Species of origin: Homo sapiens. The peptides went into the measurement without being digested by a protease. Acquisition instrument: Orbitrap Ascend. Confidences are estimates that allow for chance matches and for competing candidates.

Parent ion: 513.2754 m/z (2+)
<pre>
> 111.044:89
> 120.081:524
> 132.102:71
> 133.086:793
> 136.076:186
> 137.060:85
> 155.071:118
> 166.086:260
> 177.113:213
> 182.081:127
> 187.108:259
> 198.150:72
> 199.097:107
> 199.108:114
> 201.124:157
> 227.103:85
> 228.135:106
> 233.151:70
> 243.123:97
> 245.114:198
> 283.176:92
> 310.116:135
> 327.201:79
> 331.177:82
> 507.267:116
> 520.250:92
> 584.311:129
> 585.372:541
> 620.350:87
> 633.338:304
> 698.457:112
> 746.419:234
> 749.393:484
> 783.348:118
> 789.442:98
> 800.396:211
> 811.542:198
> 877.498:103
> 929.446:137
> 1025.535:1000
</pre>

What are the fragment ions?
[(120.081, "immonium F"), (166.086, "y1"), (310.116, "b3"), (520.250, "b5"), (633.338, "b6"), (746.419, "b7"), (1025.535, "precursor")]

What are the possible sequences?
1. GHDPIILNF 98%